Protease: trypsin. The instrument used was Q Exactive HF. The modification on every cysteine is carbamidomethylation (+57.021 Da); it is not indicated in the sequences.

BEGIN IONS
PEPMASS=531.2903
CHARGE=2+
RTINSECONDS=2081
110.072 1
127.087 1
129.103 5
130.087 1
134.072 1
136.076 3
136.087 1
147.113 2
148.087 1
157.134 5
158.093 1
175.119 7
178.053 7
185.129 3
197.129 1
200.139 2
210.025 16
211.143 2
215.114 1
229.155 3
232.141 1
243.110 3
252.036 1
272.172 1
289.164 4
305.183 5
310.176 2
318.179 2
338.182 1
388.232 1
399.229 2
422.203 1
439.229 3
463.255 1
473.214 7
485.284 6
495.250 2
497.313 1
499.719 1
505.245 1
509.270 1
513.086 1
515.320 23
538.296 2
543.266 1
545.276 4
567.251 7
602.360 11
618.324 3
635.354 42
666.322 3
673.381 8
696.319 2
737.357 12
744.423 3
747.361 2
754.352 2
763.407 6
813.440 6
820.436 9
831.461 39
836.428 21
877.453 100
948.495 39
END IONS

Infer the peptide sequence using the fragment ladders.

The precursor is at m/z 531.2903, its charge is 2+, and its neutral mass is 1060.566 Da.

y ladder, read from the C-terminal end, beginning with water plus a proton (19.018):
y1 175.119: +156.101 = R
y2 338.182: +163.063 = Y
y3 439.229: +101.047 = T
y4 538.296: +99.067 = V
y5 635.354: +97.058 = P
y ion 763.407: +128.053 = a gap that could be Q, or A + G
y ion 820.436: +57.029 = G
y ion 877.453: +57.017 = G
y ion 948.495: +71.042 = A
Final y -> MH+: 113.08 = L/I

Partial sequence: LAGG[gap 128.053]PVTYR. L stands for leucine or isoleucine, which have the same mass.

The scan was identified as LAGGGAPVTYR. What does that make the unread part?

- GA: calculated 128.059, observed 128.053
Calculated mass 1060.567 Da; observed 1060.566 Da.

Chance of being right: 99%
Peak labels: 136.076 (imm(Y)) | 157.134 (a2) | 158.093 (y1-NH3) | 175.119 (y1) | 185.129 (b2) | 197.129 (internal-PV) | 243.110 (internal-AGGG) | 318.179 (y5++) | 338.182 (y2) | 422.203 (y3-NH3) | 439.229 (y3) | 538.296 (y4) | 618.324 (y5-NH3) | 635.354 (y5) | 763.407 (y7) | 820.436 (y8) | 877.453 (y9) | 948.495 (y10)